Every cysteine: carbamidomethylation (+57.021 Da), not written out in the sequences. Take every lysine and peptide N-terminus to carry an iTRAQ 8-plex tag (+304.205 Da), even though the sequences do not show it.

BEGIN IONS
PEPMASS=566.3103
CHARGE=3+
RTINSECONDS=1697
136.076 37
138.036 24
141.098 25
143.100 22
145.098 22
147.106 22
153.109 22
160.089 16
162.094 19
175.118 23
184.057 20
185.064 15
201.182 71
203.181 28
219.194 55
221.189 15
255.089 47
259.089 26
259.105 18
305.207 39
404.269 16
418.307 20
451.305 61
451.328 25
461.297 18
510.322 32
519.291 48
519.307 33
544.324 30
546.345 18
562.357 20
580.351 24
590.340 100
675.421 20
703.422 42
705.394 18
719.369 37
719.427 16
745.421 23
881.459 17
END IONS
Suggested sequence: VDAILDDAEK, almost certain
Modified residues: only the fixed ones
Chemical formula: C60[13C]14H125N17[15N]2O25
Theoretical neutral mass: 1695.9504 Da
Error: -24.3 ppm
Share of listed intensity explained: 25%
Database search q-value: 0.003
Measured neutral mass: 1695.909 Da
Order taken from the database: V1-D2, D6-A8
Peak labels: 590.340 is b3 | 451.305 is y1 | 703.422 is b4 | 519.307 is b2 | 580.351 is y2 | 562.357 is a3 | 881.459 is y5

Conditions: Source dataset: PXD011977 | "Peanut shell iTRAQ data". The sample was obtained from Arachis hypogaea. Sample details: run type: fraction series; material: shell; extract: high-pH reversed-phase peptide fraction; itraq channels: mixed treatment conditions. Proteins were digested with trypsin. Acquired on TripleTOF 5600.